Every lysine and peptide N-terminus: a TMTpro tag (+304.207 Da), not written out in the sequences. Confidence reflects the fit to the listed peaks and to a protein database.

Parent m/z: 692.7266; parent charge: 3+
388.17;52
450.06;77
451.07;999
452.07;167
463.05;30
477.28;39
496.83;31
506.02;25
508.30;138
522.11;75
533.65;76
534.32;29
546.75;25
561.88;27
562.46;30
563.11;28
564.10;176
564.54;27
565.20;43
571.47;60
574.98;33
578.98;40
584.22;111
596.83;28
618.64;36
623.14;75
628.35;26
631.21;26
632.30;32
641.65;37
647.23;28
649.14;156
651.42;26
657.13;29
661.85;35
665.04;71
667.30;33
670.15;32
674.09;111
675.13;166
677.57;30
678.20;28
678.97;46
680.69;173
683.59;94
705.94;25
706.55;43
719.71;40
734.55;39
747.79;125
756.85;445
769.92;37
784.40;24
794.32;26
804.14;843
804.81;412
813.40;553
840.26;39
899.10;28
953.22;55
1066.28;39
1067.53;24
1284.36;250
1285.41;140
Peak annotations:
y1 +K	451.07
y2 +I	564.10
y4 +ET	794.32
y8++	618.64
b5	840.26
b6 +L	953.22
b7 +L	1066.28
b7++	533.65
b8++ +T	584.22
b9++ +D	641.65
b11++ +ET	756.85
b12++ +I	813.40
y3-H2O	647.23
b11-H2O++	747.79
Proposed sequence: FSDSVLLTDETIK
Confidence in the match: very strong
Modifications: only the fixed ones; Formula: C81[13C]14H156N16[15N]4O30; Calculated monoisotopic mass: 2075.1647 Da; Precursor mass error: -3.3 ppm; Backbone bonds with an ion: 7 of 12; Neutral mass: 2075.158 Da

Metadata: The sample was taken from Bacillus phage SPO1. Peptides were generated by digestion with trypsin. Acquisition: CID on Orbitrap Eclipse. Fragment m/z values are accurate only to about 0.5.